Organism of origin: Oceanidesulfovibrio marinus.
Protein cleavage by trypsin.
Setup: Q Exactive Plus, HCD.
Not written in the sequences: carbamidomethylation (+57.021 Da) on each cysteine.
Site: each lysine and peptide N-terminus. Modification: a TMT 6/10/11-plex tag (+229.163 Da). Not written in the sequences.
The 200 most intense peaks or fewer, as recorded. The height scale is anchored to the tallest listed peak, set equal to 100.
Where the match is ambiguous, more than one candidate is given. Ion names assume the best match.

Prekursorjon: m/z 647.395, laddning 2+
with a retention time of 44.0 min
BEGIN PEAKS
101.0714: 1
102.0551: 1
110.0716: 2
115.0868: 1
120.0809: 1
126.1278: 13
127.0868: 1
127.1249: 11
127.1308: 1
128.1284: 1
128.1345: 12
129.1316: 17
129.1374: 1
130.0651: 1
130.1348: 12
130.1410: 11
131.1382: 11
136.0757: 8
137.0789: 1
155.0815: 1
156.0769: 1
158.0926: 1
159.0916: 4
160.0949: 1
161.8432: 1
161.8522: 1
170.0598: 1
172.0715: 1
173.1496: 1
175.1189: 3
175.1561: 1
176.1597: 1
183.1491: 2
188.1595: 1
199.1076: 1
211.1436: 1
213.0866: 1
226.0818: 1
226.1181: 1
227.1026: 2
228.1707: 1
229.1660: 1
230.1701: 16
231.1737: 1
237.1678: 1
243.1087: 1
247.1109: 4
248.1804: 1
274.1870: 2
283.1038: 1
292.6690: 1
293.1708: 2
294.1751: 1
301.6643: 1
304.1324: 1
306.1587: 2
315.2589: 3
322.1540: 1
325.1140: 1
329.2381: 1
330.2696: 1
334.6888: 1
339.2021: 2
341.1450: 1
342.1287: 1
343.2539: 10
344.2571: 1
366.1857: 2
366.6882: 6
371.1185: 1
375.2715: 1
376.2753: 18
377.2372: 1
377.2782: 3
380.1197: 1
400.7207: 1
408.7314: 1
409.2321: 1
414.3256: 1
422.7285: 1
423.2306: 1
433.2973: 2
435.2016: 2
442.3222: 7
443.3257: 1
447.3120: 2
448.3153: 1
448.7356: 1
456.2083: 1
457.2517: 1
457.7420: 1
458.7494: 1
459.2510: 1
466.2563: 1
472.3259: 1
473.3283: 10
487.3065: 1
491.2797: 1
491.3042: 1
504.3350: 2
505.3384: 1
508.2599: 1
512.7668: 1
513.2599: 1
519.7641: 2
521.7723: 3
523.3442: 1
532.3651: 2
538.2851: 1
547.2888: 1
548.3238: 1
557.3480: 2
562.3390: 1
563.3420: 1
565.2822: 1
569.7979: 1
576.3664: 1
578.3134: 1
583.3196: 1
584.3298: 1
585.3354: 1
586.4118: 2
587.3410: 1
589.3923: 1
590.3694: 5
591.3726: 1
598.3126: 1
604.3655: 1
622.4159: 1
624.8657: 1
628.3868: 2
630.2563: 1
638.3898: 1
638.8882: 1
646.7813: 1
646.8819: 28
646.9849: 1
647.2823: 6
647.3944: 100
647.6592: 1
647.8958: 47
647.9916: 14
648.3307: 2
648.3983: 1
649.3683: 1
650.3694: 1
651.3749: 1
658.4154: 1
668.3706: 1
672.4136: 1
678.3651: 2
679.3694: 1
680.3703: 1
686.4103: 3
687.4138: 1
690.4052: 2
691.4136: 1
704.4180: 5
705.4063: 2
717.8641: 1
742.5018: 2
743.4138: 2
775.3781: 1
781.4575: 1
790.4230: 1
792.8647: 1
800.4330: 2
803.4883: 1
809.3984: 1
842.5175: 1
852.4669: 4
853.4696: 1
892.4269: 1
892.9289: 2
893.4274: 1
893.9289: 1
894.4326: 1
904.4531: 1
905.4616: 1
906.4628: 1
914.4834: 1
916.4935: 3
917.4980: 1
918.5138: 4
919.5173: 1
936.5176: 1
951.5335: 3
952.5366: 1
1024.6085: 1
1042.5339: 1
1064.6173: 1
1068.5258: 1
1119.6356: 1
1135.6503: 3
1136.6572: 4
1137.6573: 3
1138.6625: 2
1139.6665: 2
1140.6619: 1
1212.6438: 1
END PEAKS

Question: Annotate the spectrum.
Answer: 647.3944 (prec^2), 647.8958 (prec^2 iso1), 376.2753 (y1), 129.1316 (tag reporter), 230.1701 (whole tag), 126.1278 (tag reporter), 130.1348 (tag reporter), 128.1345 (tag reporter), 130.1410 (tag reporter), 127.1249 (tag reporter), 131.1382 (tag reporter), 343.2539 (b1), 442.3222 (b2), 704.4180 (b4), 590.3694 (y3), 918.5138 (b6), 852.4669 (y5), 686.4103 (b4-H2O), 951.5335 (y6), 377.2782 (y1 iso1), 315.2589 (a1), 129.1374 (tag reporter), 589.3923 (b3), 853.4696 (y5 iso1), 919.5173 (b6 iso1), 952.5366 (y6 iso1), 120.0809 (imm F), 127.1308 (tag reporter), 344.2571 (b1 iso1), 591.3726 (y3 iso1), 231.1737 (whole tag iso1), 414.3256 (a2), 491.3042 (y2), 128.1284 (tag reporter), 638.3898 (prec-H2O^2), 687.4138 (b4-H2O iso1), 443.3257 (b2 iso1), 803.4883 (b5), 648.3983 (prec^2 iso2), 638.8882 (prec-H2O^2 iso1)

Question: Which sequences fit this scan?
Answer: LVFDVDK
Posterior probability: 99%

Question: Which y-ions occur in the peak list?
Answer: y1, y2, y3, y5 and y6.

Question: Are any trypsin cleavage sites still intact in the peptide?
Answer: Zero missed sites.